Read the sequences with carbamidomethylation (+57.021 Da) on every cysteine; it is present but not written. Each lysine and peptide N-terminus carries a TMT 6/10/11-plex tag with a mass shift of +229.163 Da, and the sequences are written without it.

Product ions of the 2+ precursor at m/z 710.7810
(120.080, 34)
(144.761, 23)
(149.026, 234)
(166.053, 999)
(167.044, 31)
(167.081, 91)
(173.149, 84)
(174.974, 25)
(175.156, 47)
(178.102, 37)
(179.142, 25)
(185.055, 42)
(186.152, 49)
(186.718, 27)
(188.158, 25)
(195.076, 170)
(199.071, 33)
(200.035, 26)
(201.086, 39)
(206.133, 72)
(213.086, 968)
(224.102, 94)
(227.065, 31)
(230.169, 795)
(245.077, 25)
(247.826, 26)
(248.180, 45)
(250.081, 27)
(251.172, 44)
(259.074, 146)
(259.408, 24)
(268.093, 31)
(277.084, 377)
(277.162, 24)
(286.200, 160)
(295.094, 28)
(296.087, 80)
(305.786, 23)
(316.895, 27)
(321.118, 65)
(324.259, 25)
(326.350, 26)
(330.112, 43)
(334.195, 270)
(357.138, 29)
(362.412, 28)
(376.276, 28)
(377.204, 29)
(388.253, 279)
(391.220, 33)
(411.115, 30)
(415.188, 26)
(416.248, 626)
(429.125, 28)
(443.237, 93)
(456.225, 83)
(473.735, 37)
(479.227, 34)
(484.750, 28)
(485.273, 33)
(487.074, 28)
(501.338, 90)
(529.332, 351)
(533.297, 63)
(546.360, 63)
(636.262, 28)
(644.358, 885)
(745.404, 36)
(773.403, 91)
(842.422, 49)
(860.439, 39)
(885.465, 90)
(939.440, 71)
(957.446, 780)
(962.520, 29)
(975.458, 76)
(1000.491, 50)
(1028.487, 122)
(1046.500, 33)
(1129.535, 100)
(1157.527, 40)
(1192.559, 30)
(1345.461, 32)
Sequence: WLDES[Phospho]DAEM[Oxidation] 99%
PTMs: phosphorylation on S5 and oxidation on M9; Theoretical neutral mass: 1419.5468 Da; Error: +0.4 ppm; Cleavages seen: 6 of 8; Measured neutral mass: 1419.547 Da; Cleavage: one end was not made by the enzyme; Residues the ladder does not order: S5-A7
Ion assignments: 166.053 y1 | 201.086 internal-AE | 227.065 internal-DE-18 | 230.169 cleaved tag | 245.077 internal-DE | 277.084 y2-18 | 295.094 y2 | 388.253 a1 | 416.248 b1 | 501.338 a2 | 529.332 b2 | 644.358 b3 | 745.404 a4 | 773.403 b4 | 842.422 b5-98 | 957.446 b6-98 | 1028.487 b7-98 | 1157.527 b8-98

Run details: The sample analysed here came from Homo sapiens. Proteolysis was carried out with trypsin. Analysis was carried out on Q Exactive.